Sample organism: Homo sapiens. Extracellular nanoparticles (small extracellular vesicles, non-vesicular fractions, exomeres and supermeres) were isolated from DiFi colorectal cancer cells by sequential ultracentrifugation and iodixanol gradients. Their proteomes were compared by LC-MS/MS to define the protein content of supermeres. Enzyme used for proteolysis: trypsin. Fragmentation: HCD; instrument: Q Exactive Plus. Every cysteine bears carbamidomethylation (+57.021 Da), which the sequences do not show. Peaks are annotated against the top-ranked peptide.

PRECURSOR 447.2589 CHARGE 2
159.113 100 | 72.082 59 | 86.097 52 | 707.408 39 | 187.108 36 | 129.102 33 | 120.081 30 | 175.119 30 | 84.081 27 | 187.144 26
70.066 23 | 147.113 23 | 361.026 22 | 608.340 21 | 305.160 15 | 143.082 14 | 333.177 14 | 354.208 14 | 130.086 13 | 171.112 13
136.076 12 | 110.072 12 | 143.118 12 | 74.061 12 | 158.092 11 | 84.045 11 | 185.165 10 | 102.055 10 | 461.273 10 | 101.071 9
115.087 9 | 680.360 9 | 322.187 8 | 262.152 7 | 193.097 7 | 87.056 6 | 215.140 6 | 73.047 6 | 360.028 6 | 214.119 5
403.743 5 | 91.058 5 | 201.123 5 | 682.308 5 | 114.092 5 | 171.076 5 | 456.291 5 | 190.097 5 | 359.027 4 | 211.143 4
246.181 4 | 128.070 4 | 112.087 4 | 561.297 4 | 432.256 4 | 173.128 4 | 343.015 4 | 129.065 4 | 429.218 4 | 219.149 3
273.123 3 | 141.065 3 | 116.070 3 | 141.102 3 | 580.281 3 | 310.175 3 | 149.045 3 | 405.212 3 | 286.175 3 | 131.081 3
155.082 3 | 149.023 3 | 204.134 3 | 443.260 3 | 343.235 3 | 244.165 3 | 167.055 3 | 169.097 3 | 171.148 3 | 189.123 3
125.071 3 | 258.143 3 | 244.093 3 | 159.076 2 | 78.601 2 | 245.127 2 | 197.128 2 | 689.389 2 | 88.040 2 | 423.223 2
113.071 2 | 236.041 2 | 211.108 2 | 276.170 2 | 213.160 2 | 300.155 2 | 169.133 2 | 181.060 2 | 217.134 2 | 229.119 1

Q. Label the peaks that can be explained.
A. immonium V at 72.082, immonium E-H2O at 84.045, immonium K-NH3 at 84.081, immonium E at 102.055, immonium F at 120.081, y1-H2O at 129.102, y1-NH3 at 130.086, y1 at 147.113, a2 at 159.113, b2-H2O at 169.097, b2 at 187.108, y2-H2O at 258.143, b3 at 286.175, y3 at 333.177, y6^2+ at 354.208, y7^2+ at 403.743, y4-H2O at 443.260, y4 at 461.273, y5 at 608.340, y6 at 707.408

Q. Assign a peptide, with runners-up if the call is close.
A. SVVFKGEK 0.99